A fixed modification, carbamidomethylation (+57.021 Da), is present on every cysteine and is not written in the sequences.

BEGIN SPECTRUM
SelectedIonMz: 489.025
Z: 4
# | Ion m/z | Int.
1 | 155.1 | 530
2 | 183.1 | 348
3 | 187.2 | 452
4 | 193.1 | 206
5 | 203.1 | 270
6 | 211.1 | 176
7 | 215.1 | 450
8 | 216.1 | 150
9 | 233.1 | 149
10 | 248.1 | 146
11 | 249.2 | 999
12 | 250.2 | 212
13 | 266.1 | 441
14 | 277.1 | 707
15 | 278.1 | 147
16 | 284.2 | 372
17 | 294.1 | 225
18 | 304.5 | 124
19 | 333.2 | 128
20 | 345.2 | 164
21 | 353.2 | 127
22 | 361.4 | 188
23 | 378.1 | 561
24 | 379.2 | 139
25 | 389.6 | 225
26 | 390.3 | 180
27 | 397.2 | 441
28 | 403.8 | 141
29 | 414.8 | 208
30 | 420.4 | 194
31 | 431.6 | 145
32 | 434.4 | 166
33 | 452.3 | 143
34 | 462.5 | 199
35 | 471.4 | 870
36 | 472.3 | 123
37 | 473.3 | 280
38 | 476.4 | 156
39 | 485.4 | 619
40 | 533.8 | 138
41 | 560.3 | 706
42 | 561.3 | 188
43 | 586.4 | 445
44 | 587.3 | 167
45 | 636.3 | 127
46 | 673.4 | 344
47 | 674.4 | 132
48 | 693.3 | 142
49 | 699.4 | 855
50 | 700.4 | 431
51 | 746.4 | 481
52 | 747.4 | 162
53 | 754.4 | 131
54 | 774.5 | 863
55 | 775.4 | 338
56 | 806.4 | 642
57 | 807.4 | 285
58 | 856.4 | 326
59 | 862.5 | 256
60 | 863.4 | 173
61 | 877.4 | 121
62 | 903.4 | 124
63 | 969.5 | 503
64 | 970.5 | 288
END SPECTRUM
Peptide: K[+8.0142]HSQFIGYPITLYLEK[+8.0142] [0.50] or K[+8.0142]HSQFLGYPITLYLEK[+8.0142] [0.50]
Precursor neutral mass: 1952.071 Da
Peak labels, taking the likeliest candidate: 774.5 = y6; 560.3 = y4; 806.4 = b7; 485.4 = b8(2+); 155.1 = y1; 969.5 = b8; 397.2 = y3; 284.2 = y2; 673.4 = y5; 775.4 = y6 iso1; 970.5 = b8 iso1; 807.4 = b7 iso1; 561.3 = y4 iso1; 476.4 = b8-H2O(2+); 403.8 = b7(2+); 533.8 = b9(2+); 674.4 = y5 iso1; 333.2 = a3; 636.3 = b5

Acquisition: Sample organism: Homo sapiens. The experiment used Orbitrap Fusion as its mass spectrometer. Expect fragment mass errors of up to 0.5 m/z.